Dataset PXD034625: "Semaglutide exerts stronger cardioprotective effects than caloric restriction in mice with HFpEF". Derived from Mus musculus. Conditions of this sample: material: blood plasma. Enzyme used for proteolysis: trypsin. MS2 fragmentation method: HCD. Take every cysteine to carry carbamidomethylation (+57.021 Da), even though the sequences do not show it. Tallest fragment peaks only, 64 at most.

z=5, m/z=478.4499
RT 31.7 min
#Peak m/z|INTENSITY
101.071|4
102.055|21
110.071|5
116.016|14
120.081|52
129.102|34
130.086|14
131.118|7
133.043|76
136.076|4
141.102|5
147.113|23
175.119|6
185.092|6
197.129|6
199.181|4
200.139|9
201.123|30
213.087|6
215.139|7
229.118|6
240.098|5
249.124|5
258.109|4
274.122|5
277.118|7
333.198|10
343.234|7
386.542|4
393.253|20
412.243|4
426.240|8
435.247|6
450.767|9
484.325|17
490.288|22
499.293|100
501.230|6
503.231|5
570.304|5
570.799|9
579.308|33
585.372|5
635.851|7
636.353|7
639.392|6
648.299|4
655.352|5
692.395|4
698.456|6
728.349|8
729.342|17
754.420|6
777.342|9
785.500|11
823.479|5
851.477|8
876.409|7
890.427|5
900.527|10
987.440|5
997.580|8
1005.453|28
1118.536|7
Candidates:
#1 N(deam)LKQEDFELLCPDGTRKPVK [98%]
Modifications: deamidation on N1
Elemental formula: C104H170N28O34S
Precursor mass error: -1.0 ppm
Explained intensity: 80%
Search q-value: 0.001
Observed mass: 2387.213 Da
Stretches of unproven order: N1-L2, K3-D6, G14-K17, P18-V19
Assignments: 101.071: immonium Q | 102.055: immonium E | 120.081: immonium F | 129.102: y_1-H2O | 130.086: y_1-NH3 | 133.043: immonium C(cam) | 147.113: y_1 | 185.092: int. PD-CO | 197.129: int. PV | 201.123: a_2 | 213.087: int. PD | 229.118: b_2 | 240.098: int. QE-H2O | 249.124: int. FE-CO | 258.109: int. QE | 274.122: int. LC | 277.118: int. FE | 333.198: y_9 3+ | 343.234: y_3 | 386.542: y_10 3+ | 393.253: y_7 2+ | 450.767: y_8 2+ | 490.288: y_9-H2O 2+ | 499.293: y_9 2+ | 501.230: int. KQED | 503.231: b_8 2+ | 570.304: y_10-H2O 2+ | 570.799: y_10-NH3 2+ | 579.308: y_10 2+ | 635.851: y_11 2+ | 636.353: y_11 2+ 13C | 655.352: int. PDGTRK | 692.395: y_12 2+ | 729.342: b_6 | 785.500: y_7 | 876.409: b_7 | 900.527: y_8 | 987.440: b_8-H2O | 997.580: y_9 | 1005.453: b_8 | 1118.536: b_9